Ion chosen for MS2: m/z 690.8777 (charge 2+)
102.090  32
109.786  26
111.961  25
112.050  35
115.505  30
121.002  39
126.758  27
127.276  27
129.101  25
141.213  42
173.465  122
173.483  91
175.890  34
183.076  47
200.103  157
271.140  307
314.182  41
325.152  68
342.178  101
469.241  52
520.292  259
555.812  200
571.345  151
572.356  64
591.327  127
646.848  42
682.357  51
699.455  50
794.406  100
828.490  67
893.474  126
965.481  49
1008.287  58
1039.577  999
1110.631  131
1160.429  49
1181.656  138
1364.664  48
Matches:
1) AQAAPNEKPEVVK (confidence 90%)
Calculated mass: 1379.7409 Da
Precursor error: -0.0 ppm
Share of listed intensity explained: 69%
Bonds covered: 5 of 12
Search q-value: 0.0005
Precursor neutral mass: 1379.741 Da
Stretches of unproven order: A1-Q2, P5-N6, E7-K8, P9-K13
Peak identities: y1-H2O 129.101, b2-NH3 183.076, b2 200.103, b3 271.140, a4 314.182, b4-NH3 325.152, b4 342.178, internal-PNEK 469.241, y9^2 520.292, y10^2 555.812, y5 571.345, y11^2 591.327, y12-NH3^2 646.848, y7 828.490, y9 1039.577, y11 1181.656

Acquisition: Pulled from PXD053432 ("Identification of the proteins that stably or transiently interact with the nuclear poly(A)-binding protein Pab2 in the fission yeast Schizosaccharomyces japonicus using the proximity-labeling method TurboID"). In terms of species, the sample is from Schizosaccharomyces japonicus. Sample conditions: material: vegetative cells; genotype: parental strain (untagged); treatment: no bait (parental control); extract: streptavidin enrichment of biotinylated proteins. Proteins were digested with trypsin. Fragment spectra were generated by HCD and measured on Orbitrap Fusion.